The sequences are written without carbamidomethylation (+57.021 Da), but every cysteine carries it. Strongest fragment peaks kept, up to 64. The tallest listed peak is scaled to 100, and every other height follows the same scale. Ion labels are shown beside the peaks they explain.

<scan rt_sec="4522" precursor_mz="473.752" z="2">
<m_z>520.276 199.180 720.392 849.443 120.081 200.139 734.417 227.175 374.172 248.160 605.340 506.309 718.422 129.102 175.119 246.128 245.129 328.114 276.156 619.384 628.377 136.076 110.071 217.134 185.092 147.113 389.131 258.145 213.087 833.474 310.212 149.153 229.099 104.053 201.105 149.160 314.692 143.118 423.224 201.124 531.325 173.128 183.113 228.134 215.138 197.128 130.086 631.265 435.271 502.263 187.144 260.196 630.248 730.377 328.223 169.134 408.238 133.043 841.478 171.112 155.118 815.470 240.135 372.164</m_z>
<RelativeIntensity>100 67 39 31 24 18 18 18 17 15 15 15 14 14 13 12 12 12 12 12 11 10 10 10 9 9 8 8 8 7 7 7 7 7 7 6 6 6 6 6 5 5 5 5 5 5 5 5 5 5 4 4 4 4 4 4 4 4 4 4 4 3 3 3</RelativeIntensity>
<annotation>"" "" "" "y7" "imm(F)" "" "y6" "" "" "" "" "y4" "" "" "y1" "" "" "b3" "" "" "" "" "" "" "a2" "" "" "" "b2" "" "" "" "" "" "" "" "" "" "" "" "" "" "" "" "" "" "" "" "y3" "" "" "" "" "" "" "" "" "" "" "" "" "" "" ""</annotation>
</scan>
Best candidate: PDDLAFLR
Confidence: secure
Other contenders: none close
Molecular formula: C43H67N11O13
Monoisotopic mass: 945.4920 Da
Explained intensity: 18%
Protein: Mannosyl-oligosaccharide glucosidase (MOGS, Q13724)
Residues: 528-535
Protein's organism: Homo sapiens
Precursor neutral mass: 945.489 Da
Peptide ends: one end was not made by the enzyme
Order taken from the database: F6-L7

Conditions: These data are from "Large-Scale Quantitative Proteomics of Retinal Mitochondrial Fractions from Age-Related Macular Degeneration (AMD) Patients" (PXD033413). This one is from Homo sapiens. Recorded for this sample: material: retinal pigment epithelium, organelle-enriched fraction; clinical group: no AMD (Minnesota Grading System stage 1). Enzymatic digestion was performed using trypsin. Measurements were performed with Orbitrap Fusion Lumos as the instrument.